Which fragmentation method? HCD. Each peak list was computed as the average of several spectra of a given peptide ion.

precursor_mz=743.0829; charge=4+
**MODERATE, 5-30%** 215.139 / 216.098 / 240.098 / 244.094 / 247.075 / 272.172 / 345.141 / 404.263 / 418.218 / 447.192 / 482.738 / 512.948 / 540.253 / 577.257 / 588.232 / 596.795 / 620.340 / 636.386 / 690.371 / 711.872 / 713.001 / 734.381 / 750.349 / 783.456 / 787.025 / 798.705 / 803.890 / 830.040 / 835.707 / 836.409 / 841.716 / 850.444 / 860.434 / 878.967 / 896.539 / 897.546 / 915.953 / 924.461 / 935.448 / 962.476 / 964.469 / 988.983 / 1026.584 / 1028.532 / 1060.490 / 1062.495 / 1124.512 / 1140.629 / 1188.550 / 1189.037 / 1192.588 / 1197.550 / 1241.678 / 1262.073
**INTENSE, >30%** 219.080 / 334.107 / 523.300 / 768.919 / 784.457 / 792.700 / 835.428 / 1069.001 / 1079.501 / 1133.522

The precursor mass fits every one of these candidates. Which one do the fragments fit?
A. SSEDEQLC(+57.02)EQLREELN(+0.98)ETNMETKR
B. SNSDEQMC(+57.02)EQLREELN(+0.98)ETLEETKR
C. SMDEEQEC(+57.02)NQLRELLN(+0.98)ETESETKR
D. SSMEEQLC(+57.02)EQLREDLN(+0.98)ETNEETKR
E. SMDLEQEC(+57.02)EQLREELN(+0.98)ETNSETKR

E, which is SMDLEQEC(+57.02)EQLREELN(+0.98)ETNSETKR. A count of matched b and y ions gives 1 for A, 1 for B, 7 for C, 1 for D and 25 for E.

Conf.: confident
Fragment annotation: 334.107 b3, 1133.522 y18 2+, 1069.001 y17 2+, 1079.501 y9, 835.428 y7, 219.080 b2, 734.381 y6, 964.469 y8, 1197.550 y19 2+, 540.253 y9 2+, 988.983 y16 2+, 803.890 y13 2+, 924.461 y15 2+, 860.434 y14 2+, 620.340 y5, 1189.037 y19-NH3 2+, 1124.512 y18-H2O 2+, 1192.588 y10, 418.218 y7 2+, 482.738 y8 2+, 1262.073 y20 2+, 216.098 TN internal, 841.716 y20 3+, 1188.550 y19-H2O 2+, 596.795 y10 2+, 1060.490 y17-NH3 2+, 345.141 ETN internal, 247.075 MD internal, 798.705 y19 3+, 713.001 y17 3+, 404.263 y3, 447.192 b4, 915.953 y15-NH3 2+